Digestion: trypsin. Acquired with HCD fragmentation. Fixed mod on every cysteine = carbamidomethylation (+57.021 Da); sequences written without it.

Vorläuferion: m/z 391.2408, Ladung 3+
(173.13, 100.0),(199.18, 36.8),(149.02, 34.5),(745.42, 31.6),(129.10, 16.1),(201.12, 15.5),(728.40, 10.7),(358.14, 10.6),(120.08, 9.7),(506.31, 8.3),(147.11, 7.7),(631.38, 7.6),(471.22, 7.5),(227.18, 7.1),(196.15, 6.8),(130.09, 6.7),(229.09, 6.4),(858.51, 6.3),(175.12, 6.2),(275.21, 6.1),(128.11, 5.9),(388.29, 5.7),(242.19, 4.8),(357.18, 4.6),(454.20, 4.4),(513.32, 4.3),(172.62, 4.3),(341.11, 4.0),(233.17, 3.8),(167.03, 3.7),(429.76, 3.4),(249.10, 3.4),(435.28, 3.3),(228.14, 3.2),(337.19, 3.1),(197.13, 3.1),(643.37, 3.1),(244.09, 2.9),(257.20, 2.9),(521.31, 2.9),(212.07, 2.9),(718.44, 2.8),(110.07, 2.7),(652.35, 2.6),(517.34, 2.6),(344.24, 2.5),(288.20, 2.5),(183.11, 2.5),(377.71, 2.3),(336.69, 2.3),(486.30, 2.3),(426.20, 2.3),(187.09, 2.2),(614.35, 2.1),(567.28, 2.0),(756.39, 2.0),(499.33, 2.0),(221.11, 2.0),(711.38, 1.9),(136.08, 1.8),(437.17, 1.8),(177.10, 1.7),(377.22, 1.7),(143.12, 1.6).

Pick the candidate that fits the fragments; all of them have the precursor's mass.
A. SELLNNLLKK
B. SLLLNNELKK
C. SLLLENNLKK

The answer is SLLLNNELKK, option B. Matching the b and y ions to the spectrum gives 3 for A, 10 for B and 8 for C.

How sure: 99%
Fragment annotation: 147.11 -> y1; 275.21 -> y2; 388.29 -> y3; 517.34 -> y4; 631.38 -> y5; 745.42 -> y6; 858.51 -> y7; 429.76 -> y7(2+); 486.30 -> y8(2+); 201.12 -> b2; 129.10 -> y1-H2O; 130.09 -> y1-NH3; 257.20 -> y2-H2O; 499.33 -> y4-H2O; 614.35 -> y5-NH3; 728.40 -> y6-NH3; 183.11 -> b2-H2O; 173.13 -> a2; 199.18 -> LL-CO internal; 227.18 -> LL internal; 228.14 -> LN internal; 229.09 -> NN internal; 242.19 -> LK internal; 244.09 -> NE internal; 357.18 -> NEL internal; 358.14 -> NNE internal; 471.22 -> LNNE internal